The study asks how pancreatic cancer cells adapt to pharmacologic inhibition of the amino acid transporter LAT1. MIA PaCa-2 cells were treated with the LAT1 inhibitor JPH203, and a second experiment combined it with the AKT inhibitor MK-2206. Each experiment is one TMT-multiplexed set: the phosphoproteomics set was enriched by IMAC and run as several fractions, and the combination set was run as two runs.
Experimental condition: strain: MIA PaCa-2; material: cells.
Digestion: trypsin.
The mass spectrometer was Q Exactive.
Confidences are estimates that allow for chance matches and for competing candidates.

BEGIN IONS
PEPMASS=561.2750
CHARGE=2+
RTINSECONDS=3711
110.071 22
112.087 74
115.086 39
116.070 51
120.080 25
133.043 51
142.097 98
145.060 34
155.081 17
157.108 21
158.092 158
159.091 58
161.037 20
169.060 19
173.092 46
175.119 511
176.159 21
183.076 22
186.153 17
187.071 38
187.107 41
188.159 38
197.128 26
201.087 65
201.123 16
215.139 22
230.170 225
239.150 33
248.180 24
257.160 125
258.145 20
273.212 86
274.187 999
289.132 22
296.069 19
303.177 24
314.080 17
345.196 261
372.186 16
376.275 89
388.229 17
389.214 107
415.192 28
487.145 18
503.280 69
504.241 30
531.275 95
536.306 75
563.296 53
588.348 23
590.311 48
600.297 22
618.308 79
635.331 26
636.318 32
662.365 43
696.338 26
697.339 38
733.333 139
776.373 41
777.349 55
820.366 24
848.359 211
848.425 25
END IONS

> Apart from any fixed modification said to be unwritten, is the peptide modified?
Yes, it has a TMT 6/10/11-plex tag on the N-terminus and deamidation on N4.

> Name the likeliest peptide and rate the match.
(+229.16)-DWSN(+0.98)DVR
Confidence: 0.99

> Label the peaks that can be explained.
175.119: y1, 274.187: y2, 389.214: y3, 504.241: y4, 777.349: y6, 345.196: b1, 531.275: b2, 618.308: b3, 733.333: b4, 848.359: b5, 157.108: y1-H2O, 158.092: y1-NH3, 257.160: y2-NH3, 372.186: y3-NH3, 600.297: b3-H2O, 503.280: a2, 590.311: a3, 820.366: a5, 112.087: Imm-R-NH3, 159.091: Imm-W, 230.170: tag ion

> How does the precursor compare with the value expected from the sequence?
The computed m/z is 561.2749; the error is therefore +0.2 ppm.

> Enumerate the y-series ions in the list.
y1, y2, y3, y4 and y6.